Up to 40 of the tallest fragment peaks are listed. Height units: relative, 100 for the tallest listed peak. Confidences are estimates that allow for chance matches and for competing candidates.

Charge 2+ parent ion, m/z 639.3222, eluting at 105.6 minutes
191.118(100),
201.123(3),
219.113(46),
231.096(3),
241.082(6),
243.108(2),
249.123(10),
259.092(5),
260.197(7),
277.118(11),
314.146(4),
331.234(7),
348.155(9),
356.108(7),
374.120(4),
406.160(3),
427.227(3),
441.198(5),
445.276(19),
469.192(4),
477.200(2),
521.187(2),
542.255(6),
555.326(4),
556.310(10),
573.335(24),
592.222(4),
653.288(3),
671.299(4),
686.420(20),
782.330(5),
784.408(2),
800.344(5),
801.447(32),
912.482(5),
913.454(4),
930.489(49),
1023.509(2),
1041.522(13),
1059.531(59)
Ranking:
1. AFEEDIQNALK | 99%
PTMs: none | Molecular formula: C56H88N14O20 | Monoisotopic mass: 1276.6299 Da | Backbone bonds with an ion: 8 of 10 | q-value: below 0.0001 | Protein: Homoserine dehydrogenase (thrA, O67677) | Position in protein: 403-413 | Species: Aquifex aeolicus | Precursor neutral mass: 1276.630 Da | Order not shown by the fragments: A1-F2, L10-K11
Fragment ions: a2 (191.118) | b2 (219.113) | internal-EE-CO (231.096) | internal-EE-H2O (241.082) | internal-QN (243.108) | internal-FE-CO (249.123) | internal-EE (259.092) | y2 (260.197) | internal-FE (277.118) | internal-QNA (314.146) | y3 (331.234) | b3 (348.155) | internal-EED-H2O (356.108) | internal-EED (374.120) | internal-FEE (406.160) | internal-IQNA (427.227) | y4 (445.276) | b4 (477.200) | internal-FEED (521.187) | y5-NH3 (556.310) | y5 (573.335) | b5 (592.222) | y6 (686.420) | y7 (801.447) | y8-H2O (912.482) | y8-NH3 (913.454) | y8 (930.489) | y9-H2O (1041.522) | y9 (1059.531)

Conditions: Sample source (organism): Aquifex aeolicus. Conditions of this sample: strain: VF5; material: cells; medium: SME mineral medium with H2/CO2 and thiosulfate; time: late exponential phase; extract: soluble fraction. The peptides result from digestion with trypsin. Instrument and fragmentation method: Q Exactive, HCD.